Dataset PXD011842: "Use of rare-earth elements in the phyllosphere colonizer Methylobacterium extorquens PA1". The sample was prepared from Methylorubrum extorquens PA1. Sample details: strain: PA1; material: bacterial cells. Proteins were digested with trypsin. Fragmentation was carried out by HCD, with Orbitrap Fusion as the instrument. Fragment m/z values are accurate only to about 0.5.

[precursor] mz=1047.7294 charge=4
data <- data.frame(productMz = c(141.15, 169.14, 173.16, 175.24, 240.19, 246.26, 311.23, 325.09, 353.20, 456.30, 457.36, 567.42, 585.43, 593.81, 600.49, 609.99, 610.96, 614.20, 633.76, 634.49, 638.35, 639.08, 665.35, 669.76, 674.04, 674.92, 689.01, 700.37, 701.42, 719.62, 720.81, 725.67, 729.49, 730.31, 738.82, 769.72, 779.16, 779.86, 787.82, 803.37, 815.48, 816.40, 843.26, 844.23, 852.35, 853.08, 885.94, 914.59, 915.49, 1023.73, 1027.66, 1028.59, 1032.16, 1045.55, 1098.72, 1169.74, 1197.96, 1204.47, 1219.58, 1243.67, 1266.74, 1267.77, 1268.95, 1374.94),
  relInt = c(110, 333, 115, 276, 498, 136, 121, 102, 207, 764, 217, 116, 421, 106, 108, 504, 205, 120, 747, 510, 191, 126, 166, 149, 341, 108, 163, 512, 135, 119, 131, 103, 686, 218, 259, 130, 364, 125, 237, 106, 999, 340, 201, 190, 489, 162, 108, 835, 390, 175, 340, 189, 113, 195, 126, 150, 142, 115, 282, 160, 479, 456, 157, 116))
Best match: MGC[+57.0215]DWHGTSADGVTVEPVYC[+57.0215]LGLC[+57.0215]ANAPAALVDDEPLAR, very high, 99%
Molecular formula: C178H275N49O60S4
Explained intensity: 50%
Cleavages seen: 16 of 38
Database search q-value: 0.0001
Protein match: Formate dehydrogenase subunit gamma (fdh2C, Q84FW3)
Taxon: Methylorubrum extorquens
Measured neutral mass: 4186.888 Da
Annotation: 175.24 (y1+), 246.26 (y2+), 456.30 (y4+), 585.43 (y5+), 700.37 (y6+), 815.48 (y7+), 914.59 (y8+), 1027.66 (y9+), 1098.72 (y10+), 1169.74 (y11+), 1266.74 (y12+), 609.99 (b11++), 638.35 (b12++), 787.82 (b15++), 852.35 (b16++), 1032.16 (b19++), 567.42 (y5-H2O+), 457.36 (y4+ 13C), 701.42 (y6+ 13C), 816.40 (y7+ 13C), 915.49 (y8+ 13C), 1028.59 (y9+ 13C), 1267.77 (y12+ 13C)